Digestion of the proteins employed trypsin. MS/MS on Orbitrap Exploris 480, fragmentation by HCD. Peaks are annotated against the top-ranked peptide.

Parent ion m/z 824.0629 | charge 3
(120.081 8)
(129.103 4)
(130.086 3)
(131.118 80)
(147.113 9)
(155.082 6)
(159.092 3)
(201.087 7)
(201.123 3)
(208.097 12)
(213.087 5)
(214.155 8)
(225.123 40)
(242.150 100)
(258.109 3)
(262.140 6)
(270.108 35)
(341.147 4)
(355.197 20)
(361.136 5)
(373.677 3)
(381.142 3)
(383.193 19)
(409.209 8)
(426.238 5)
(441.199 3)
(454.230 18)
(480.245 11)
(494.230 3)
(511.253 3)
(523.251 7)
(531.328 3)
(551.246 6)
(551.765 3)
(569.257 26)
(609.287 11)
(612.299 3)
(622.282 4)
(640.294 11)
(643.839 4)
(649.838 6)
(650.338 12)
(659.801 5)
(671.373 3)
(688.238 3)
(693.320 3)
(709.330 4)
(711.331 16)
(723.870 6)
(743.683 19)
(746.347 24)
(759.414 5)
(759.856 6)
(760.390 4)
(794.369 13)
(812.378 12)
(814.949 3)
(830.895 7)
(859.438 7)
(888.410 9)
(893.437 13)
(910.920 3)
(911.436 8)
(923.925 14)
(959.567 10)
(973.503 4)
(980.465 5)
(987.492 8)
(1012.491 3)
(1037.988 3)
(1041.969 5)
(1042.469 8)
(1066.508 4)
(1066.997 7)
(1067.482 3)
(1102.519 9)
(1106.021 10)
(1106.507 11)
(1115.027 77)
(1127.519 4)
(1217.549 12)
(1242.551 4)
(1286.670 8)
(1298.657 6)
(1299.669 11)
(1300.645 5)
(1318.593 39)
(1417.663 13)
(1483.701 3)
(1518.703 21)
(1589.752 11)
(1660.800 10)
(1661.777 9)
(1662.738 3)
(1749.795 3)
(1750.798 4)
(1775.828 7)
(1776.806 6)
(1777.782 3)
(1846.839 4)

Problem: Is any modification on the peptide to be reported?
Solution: No, there is none to report.

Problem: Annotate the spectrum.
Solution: {"y(1) +K": 147.11, "y(2) +D": 262.14, "y(3) +F": 409.21, "y(4) +A": 480.25, "y(5) +E": 609.29, "y(6) +H": 746.35, "y(6)^2+": 373.68, "y(7) +I": 859.44, "y(8) +Q": 987.49, "y(9) +D": 1102.52, "y(9)^2+": 551.77, "y(10) +D": 1217.55, "y(11) +T": 1318.59, "y(11)^2+": 659.80, "y(12) +V": 1417.66, "y(12)^2+": 709.33, "y(13) +T": 1518.70, "y(13)^2+": 759.86, "y(14) +A": 1589.75, "y(15) +A": 1660.80, "y(15)^2+": 830.90, "y(16) +D": 1775.83, "y(16)^2+": 888.41, "y(17) +A": 1846.84, "y(17)^2+": 923.93, "y(18)^2+ +I": 980.47, "y(19)^2+ +D": 1037.99, "y(20)^2+ +G": 1066.51, "y(20)^3+": 711.33, "y(21)^2+ +P": 1115.03, "y(21)^3+": 743.68, "b(2) +LQ": 242.15, "b(5) +PGD": 511.25, "b(15)": 1483.70, "y(1)-18": 129.10, "y(1)-17": 130.09, "y(21)-18^2+": 1106.02, "y(21)-17^2+": 1106.51, "b(2)-17": 225.12, "b(5)-17": 494.23, "a(2)": 214.16, "internal-PG": 155.08, "internal-EA": 201.09, "internal-TV": 201.12, "internal-ADA": 258.11, "internal-PGD": 270.11, "internal-PGDI": 383.19, "internal-PGDIA": 454.23, "internal-PGDIAD": 569.26, "F immonium": 120.08}

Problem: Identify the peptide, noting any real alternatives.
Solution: LQPGDIADAATVTDDQIHEAFDK
Assignment confidence: 0.99